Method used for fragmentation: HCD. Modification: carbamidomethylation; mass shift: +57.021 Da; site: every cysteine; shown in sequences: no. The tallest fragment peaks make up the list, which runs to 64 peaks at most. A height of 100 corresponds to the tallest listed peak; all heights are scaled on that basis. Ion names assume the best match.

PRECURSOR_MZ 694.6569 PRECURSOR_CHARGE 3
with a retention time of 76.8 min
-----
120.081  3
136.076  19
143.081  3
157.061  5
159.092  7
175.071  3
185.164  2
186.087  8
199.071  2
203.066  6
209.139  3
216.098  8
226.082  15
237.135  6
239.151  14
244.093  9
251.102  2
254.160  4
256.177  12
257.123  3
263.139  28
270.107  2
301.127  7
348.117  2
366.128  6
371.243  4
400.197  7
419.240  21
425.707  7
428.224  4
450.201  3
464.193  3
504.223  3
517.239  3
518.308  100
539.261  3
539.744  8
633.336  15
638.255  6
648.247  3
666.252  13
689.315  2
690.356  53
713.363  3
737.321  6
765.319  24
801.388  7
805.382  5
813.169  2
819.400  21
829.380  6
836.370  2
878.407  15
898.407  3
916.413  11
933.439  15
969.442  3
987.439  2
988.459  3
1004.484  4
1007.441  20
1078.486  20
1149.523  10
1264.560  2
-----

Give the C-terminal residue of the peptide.
Phenylalanine, F.

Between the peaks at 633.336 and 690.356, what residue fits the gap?
With a residue mass of 57.021, glycine (G) matches the gap of 57.020.

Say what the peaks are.
y(2) (263.139), y(3) (419.240), y(4) (518.308), y(5) (633.336), y(6) (690.356), y(7) (819.400), y(8) (933.439), y(9) (1004.484), b(2) (203.066), b(3) (366.128), b(5) (666.252), b(6) (765.319), b(7) (878.407), b(8) (1007.441), b(8)^2 (504.223), b(9) (1078.486), b(9)^2 (539.744), b(10) (1149.523), y(7)-H2O (801.388), y(8)-NH3 (916.413), b(3)-H2O (348.117), b(5)-H2O (648.247), a(2) (175.071), a(5) (638.255), a(6) (737.321), internal-AA (143.081), internal-AN (186.087), internal-HV-CO (209.139), internal-NE-CO (216.098), internal-NE-H2O (226.082), internal-HV (237.135), internal-NE (244.093), internal-RP (254.160), internal-VR (256.177), internal-AAN (257.123), internal-YH (301.127), internal-YHV (400.197), internal-GDVR (428.224), internal-YYH (464.193), Imm-F (120.081), Imm-Y (136.076)

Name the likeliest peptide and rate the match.
  SDYYHVLEAANEGDVRPF (confidence 99%)

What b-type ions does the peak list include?
b2, b3, b5, b6, b7, b8, b9 and b10.

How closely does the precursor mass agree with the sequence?
Using the theoretical m/z of 694.6570, one obtains an error of -0.1 ppm.

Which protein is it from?
Protein adenylyltransferase FICD (FICD, Q9BVA6), residues 397 to 414.

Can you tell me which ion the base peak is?
m/z 518.308 is assigned as y(4), that is, the last 4 residues (VRPF), charge 1+.